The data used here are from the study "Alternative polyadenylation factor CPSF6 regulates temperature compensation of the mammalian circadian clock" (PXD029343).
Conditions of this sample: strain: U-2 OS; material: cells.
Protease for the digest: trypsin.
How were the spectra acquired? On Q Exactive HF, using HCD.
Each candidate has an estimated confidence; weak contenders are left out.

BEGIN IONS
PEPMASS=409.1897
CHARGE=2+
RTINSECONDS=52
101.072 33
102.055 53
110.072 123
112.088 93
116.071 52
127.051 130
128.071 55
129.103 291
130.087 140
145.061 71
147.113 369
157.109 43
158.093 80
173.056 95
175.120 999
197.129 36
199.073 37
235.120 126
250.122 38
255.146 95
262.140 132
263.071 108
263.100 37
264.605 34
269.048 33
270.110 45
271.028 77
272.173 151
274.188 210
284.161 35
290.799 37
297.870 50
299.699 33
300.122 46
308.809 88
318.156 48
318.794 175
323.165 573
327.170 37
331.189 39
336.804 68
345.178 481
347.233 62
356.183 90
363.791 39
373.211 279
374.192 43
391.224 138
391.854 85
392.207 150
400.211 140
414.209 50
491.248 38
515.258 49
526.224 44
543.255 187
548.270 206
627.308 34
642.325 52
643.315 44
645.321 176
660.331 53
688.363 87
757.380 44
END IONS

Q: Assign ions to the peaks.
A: 147.113 is y1 | 491.248 is y4 | 548.270 is y5 | 645.321 is y6 | 323.165 is y6++ | 173.056 is b2 | 270.110 is b3 | 129.103 is y1-H2O | 130.087 is y1-NH3 | 627.308 is y6-H2O | 145.061 is a2 | 101.072 is immonium Q

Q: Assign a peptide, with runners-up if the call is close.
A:
1. GDPGDQTK - 95%

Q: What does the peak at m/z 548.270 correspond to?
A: m/z 548.270, ion y5, the last 5 residues (GDQTK), charge 1+.